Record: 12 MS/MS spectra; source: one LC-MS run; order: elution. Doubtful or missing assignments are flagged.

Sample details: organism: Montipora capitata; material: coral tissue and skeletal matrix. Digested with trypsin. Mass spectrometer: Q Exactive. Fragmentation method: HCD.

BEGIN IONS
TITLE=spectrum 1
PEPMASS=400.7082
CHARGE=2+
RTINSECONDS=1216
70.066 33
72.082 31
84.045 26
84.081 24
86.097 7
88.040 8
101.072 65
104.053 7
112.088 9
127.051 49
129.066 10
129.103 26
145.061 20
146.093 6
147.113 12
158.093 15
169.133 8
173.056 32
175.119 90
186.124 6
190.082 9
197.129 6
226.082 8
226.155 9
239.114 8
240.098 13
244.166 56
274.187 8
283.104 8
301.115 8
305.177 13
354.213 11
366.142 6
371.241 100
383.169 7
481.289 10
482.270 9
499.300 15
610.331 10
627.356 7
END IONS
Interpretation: GDQQPVR with an M+1 precursor [99%]
Mods: none
Bond coverage: 5 of 6
Precursor neutral mass: 799.402 Da (M+1 peak)
Interpreted peaks: 70.066 -> Imm-P | 72.082 -> Imm-V | 84.045 -> Imm-Q-NH3 | 88.040 -> Imm-D | 101.072 -> Imm-Q | 112.088 -> Imm-R-NH3 | 145.061 -> a2 | 158.093 -> y1-NH3 | 169.133 -> internal PV-CO | 173.056 -> b2 | 175.119 -> y1 | 197.129 -> internal PV | 274.187 -> y2 | 283.104 -> b3-H2O | 301.115 -> b3 | 354.213 -> y3-NH3 | 371.241 -> y3 | 481.289 -> y4-H2O | 482.270 -> y4-NH3 | 499.300 -> y4 | 610.331 -> y5-NH3 | 627.356 -> y5

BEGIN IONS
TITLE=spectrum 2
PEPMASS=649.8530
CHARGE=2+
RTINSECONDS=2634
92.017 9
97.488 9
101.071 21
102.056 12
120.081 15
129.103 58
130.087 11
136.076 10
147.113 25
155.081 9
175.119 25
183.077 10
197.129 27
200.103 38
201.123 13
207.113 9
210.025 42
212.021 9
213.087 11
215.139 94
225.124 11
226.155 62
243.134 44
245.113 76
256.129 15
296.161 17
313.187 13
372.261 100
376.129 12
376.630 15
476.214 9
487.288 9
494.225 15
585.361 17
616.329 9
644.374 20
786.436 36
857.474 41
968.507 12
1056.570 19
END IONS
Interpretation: no confident match
Precursor neutral mass: 1297.691 Da

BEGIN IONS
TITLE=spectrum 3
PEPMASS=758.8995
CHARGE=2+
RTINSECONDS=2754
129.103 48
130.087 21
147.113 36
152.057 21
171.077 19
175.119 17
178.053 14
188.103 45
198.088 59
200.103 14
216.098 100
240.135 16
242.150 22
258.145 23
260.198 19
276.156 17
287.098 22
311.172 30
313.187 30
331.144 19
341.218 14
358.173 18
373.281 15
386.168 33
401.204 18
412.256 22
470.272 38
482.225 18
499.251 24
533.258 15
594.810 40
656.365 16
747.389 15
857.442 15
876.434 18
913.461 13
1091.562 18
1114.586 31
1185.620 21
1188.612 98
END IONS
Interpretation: NTLPSKETIQQ[+0.9840]EK [65%] or NTLPSKETIQ[+0.9840]QEK [30%]
Same sequence; the site is what is uncertain.
Precursor neutral mass: 1515.784 Da
Interpreted peaks, assuming the first: 129.103 -> y1-H2O | 130.087 -> y1-NH3 | 147.113 -> y1 | 188.103 -> a2 | 198.088 -> b2-H2O | 216.098 -> b2 | 242.150 -> internal IQ | 258.145 -> y2-H2O | 276.156 -> y2 | 311.172 -> b3-H2O | 313.187 -> internal PSK | 533.258 -> y4 | 594.810 -> y10^2+ | 656.365 -> internal PSKETI | 747.389 -> y6 | 876.434 -> y7 | 1091.562 -> y9 | 1188.612 -> y10

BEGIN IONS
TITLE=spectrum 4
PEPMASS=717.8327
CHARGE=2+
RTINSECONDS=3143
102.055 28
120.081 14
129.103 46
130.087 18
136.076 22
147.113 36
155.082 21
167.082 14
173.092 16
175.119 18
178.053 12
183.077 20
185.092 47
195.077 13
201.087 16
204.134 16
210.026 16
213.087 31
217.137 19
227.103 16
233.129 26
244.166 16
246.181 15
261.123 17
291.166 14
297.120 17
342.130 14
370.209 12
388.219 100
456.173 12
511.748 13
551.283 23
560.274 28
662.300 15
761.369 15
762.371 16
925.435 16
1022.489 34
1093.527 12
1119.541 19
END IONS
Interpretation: DPEGGP[+15.9949]FPAYPSGK [35%] or DPEGGPFP[+15.9949]AYPSGK [35%]
Same sequence; the site is what is uncertain.
Precursor neutral mass: 1433.651 Da
Interpreted peaks, assuming the first: 102.055 -> Imm-E | 120.081 -> Imm-F | 129.103 -> y1-H2O | 130.087 -> y1-NH3 | 136.076 -> Imm-Y | 147.113 -> y1 | 185.092 -> a2 | 195.077 -> b2-H2O | 204.134 -> y2 | 213.087 -> b2 | 227.103 -> internal PE | 233.129 -> internal P[+15.9949]F-CO | 261.123 -> internal P[+15.9949]F | 291.166 -> y3 | 342.130 -> b3 | 370.209 -> y4-H2O | 388.219 -> y4 | 456.173 -> b5 | 551.283 -> y5 | 1093.527 -> y11

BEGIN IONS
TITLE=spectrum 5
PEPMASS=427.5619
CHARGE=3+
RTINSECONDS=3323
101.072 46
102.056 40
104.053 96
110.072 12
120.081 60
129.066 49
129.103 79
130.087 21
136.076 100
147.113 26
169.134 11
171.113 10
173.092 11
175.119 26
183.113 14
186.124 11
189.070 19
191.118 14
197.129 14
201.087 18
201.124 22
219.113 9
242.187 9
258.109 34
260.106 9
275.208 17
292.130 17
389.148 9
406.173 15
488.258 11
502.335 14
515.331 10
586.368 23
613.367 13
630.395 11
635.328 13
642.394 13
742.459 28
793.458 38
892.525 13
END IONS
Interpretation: MGAEVYQNLKK [99%]
Mods: none
Bond coverage: 8 of 10
Precursor neutral mass: 1279.664 Da
Cleavage: one end was not made by the enzyme
Interpreted peaks: 101.072 -> Imm-Q | 102.056 -> Imm-E | 104.053 -> Imm-M | 129.103 -> y1-H2O | 130.087 -> y1-NH3 | 136.076 -> Imm-Y | 147.113 -> y1 | 189.070 -> b2 | 258.109 -> internal GAE | 260.106 -> b3 | 275.208 -> y2 | 389.148 -> b4 | 406.173 -> internal YQN | 502.335 -> y4 | 613.367 -> y5-NH3 | 630.395 -> y5 | 793.458 -> y6 | 892.525 -> y7

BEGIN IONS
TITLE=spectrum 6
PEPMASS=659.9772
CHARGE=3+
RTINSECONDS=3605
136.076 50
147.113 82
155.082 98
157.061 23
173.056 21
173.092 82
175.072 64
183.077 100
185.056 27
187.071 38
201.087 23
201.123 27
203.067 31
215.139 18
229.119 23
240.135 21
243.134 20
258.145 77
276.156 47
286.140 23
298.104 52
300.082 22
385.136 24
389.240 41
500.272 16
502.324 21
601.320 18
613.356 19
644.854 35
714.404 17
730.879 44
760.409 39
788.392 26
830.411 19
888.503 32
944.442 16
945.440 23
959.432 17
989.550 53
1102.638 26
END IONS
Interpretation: none found
Precursor neutral mass: 1976.910 Da

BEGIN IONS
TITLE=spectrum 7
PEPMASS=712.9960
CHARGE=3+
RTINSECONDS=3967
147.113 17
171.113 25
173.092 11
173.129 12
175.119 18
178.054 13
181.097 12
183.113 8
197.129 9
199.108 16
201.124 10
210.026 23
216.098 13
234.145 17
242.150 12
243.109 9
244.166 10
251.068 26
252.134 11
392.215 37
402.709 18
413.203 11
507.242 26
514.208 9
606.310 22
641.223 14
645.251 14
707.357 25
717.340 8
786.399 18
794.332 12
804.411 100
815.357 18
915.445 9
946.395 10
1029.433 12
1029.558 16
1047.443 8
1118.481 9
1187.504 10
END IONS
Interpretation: GLMTTCHAMTASQPTVDGTSK [99%]
Mods: none
Bond coverage: 12 of 20
Precursor neutral mass: 2135.966 Da
Interpreted peaks: 147.113 -> y1 | 171.113 -> b2 | 173.092 -> internal TA | 173.129 -> internal TV-CO | 181.097 -> internal PT-H2O | 183.113 -> internal TV-H2O | 199.108 -> internal PT | 201.124 -> internal TV | 216.098 -> internal SQ | 234.145 -> y2 | 392.215 -> y4 | 402.709 -> y8^2+ | 413.203 -> internal PTVD | 507.242 -> y5 | 606.310 -> y6 | 707.357 -> y7 | 786.399 -> y8-H2O | 804.411 -> y8 | 815.357 -> b8 | 915.445 -> y9-NH3 | 946.395 -> b9 | 1029.433 -> b10-H2O | 1047.443 -> b10 | 1118.481 -> b11 | 1187.504 -> b12-H2O

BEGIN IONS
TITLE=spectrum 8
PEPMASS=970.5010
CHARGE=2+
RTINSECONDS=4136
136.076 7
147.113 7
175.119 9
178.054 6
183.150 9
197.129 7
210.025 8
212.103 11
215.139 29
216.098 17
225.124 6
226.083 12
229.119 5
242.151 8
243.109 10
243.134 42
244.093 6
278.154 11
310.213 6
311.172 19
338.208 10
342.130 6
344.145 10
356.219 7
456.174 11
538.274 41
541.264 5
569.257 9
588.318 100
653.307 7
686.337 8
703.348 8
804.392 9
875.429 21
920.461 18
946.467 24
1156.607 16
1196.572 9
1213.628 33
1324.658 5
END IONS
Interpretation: not identified
Precursor neutral mass: 1938.987 Da

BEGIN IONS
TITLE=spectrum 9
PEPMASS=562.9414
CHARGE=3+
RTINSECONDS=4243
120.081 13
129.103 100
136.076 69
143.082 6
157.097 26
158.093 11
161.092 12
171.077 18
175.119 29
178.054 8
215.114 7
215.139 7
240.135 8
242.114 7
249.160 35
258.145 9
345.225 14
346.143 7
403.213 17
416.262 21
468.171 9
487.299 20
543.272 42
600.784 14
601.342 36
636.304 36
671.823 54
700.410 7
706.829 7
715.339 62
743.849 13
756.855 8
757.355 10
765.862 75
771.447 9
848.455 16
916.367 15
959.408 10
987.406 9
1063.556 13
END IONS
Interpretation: GVTSAADYEAVNAALGR + a sodium ion in place of a proton (+21.982 Da) (site open) [45%] or GVTSAADYEAVNAAIGR, carrying a sodium ion in place of a proton (+21.982 Da) at an undetermined site [45%]
Leucine and isoleucine cannot be told apart here.
Precursor neutral mass: 1685.802 Da
Interpreted peaks, assuming the first: 129.103 -> a2 | 136.076 -> Imm-Y | 143.082 -> internal AA | 157.097 -> b2 | 158.093 -> y1-NH3 | 175.119 -> y1 | 215.114 -> y2-NH3 | 240.135 -> b3-H2O | 258.145 -> b3 | 345.225 -> y3 | 416.262 -> y4 | 487.299 -> y5 | 543.272 -> y10^2+ | 600.784 -> y11^2+ | 601.342 -> y6 | 636.304 -> y12^2+ | 671.823 -> y13^2+ | 700.410 -> y7 | 706.829 -> y14-NH3^2+ | 715.339 -> y14^2+ | 756.855 -> y15-H2O^2+ | 757.355 -> y15-NH3^2+ | 765.862 -> y15^2+ | 771.447 -> y8 | 916.367 -> b9 | 959.408 -> a10 | 987.406 -> b10

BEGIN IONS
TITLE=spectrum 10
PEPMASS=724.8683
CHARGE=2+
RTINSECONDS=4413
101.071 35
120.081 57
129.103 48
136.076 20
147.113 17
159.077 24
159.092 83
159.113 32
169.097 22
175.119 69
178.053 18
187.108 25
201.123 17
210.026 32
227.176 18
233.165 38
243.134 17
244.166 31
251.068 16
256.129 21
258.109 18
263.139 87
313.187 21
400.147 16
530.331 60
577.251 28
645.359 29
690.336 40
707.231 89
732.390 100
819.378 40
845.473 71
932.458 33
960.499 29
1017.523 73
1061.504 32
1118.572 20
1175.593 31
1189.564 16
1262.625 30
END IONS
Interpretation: no confident match
Precursor neutral mass: 1447.722 Da

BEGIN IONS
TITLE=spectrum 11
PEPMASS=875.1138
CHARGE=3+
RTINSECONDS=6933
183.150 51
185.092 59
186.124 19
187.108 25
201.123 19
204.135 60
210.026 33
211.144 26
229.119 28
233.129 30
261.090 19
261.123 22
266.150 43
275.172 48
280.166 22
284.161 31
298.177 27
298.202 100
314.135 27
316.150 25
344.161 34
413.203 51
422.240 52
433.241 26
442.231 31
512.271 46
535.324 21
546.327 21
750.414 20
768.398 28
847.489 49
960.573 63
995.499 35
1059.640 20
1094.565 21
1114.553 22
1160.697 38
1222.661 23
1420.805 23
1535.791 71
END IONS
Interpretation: LPSVEVM[+15.9949]EGTPKDKVNMSQLFAGK with an M+2 precursor [85%] or LPSVEVMEGTP[+15.9949]KDKVNMSQLFAGK with an M+2 precursor [5%]
Same sequence; the site is what is uncertain.
Mods: oxidation on M7
Bond coverage: 10 of 23
Precursor neutral mass: 2622.320 Da (M+2 peak)
Interpreted peaks, assuming the first: 183.150 -> a2 | 186.124 -> y2-H2O | 187.108 -> y2-NH3 | 204.135 -> y2 | 211.144 -> b2 | 266.150 -> internal PSV-H2O | 275.172 -> y3 | 280.166 -> b3-H2O | 284.161 -> internal PSV | 298.177 -> b3 | 316.150 -> internal SVE | 413.203 -> internal PSVE | 422.240 -> y4 | 442.231 -> internal TPKD | 512.271 -> internal PSVEV | 535.324 -> y5 | 750.414 -> y7 | 995.499 -> y9 | 1094.565 -> y10 | 1222.661 -> y11

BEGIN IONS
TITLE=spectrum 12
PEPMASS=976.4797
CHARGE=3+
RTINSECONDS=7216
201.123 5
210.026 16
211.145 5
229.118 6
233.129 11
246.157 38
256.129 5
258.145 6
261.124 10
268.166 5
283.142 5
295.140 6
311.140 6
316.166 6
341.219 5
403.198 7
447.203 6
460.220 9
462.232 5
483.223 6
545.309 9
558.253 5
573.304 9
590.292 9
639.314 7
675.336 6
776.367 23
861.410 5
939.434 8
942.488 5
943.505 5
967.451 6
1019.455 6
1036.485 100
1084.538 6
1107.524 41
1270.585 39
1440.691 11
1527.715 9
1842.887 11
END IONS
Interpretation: SVSSSAGVYFVPAFSGLYAPYWQTDAR with an M+1 precursor [90%]
Mods: none
Bond coverage: 12 of 26
Precursor neutral mass: 2926.417 Da (M+1 peak)
Interpreted peaks: 233.129 -> internal PY-CO | 246.157 -> y2 | 256.129 -> b3-H2O | 258.145 -> internal SGL | 261.124 -> internal PY | 268.166 -> internal VPA | 283.142 -> internal YF-CO | 311.140 -> internal YF | 316.166 -> internal PAF | 403.198 -> internal PAFS | 447.203 -> internal PYW | 460.220 -> internal PAFSG | 462.232 -> y4 | 558.253 -> b7-H2O | 573.304 -> internal PAFSGL | 590.292 -> y5 | 675.336 -> b8 | 776.367 -> y6 | 939.434 -> y7 | 967.451 -> b10-H2O | 1019.455 -> y8-NH3 | 1036.485 -> y8 | 1084.538 -> b11 | 1107.524 -> y9 | 1270.585 -> y10 | 1440.691 -> y12 | 1527.715 -> y13 | 1842.887 -> y16